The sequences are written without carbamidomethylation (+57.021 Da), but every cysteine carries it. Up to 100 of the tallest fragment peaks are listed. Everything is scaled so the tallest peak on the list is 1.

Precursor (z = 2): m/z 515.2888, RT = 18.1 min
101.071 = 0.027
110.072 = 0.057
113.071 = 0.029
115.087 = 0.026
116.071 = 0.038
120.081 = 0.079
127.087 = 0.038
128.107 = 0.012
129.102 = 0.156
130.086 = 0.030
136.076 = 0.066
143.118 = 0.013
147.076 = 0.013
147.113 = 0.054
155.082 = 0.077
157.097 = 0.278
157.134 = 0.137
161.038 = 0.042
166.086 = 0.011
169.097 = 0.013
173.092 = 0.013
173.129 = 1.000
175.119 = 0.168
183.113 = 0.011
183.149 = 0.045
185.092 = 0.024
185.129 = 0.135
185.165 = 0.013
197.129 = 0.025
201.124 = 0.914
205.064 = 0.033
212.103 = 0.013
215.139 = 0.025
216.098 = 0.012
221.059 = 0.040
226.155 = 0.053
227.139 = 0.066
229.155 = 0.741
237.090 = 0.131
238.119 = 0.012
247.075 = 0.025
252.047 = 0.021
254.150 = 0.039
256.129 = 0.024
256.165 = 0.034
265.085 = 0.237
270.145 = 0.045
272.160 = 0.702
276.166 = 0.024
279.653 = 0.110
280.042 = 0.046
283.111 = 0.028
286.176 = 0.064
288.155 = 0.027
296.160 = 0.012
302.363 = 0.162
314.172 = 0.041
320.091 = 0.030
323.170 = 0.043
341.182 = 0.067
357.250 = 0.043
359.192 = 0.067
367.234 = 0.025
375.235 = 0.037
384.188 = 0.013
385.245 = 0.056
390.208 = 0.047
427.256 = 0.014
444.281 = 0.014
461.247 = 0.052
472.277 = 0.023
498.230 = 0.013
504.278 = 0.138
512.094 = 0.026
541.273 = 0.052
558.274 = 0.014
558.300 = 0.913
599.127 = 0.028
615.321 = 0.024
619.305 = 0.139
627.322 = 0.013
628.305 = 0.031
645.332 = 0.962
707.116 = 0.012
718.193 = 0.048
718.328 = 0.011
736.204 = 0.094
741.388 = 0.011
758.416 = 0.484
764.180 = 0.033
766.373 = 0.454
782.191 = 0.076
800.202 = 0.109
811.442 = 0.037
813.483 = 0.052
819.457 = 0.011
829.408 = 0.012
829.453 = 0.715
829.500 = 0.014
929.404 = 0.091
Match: SLALSPASQR
ID confidence: confident, 99%
Also possible: n/a
Monoisotopic mass: 1028.5615 Da | Cleavages seen: 7 of 9 | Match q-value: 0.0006 | Neutral mass: 1028.563 Da
Fragment matches:
y1: 175.119
y3: 390.208
y4: 461.247
y5: 558.300
y5++: 279.653
y6: 645.332
y6++: 323.170
y7: 758.416
y8: 829.453
b2: 201.124
b3: 272.160
b4: 385.245
b5: 472.277
y5-NH3: 541.273
y6-H2O: 627.322
y6-NH3: 628.305
y7-NH3: 741.388
y8-H2O: 811.442
b2-H2O: 183.113
b3-H2O: 254.150
b4-H2O: 367.234
a2: 173.129
a4: 357.250
a5: 444.281
int. SP-CO: 157.097
int. LA-CO: 157.134
int. PA: 169.097
int. SP: 185.092
int. LA: 185.129
int. SQ: 216.098
int. SPA-H2O: 238.119
int. SPA: 256.129
int. PASQ: 384.188
immonium Q: 101.071

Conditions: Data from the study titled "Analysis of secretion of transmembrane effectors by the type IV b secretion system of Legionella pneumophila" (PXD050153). Sample: Legionella pneumophila. Digestion protease: trypsin. Run on Q Exactive, fragmented with HCD.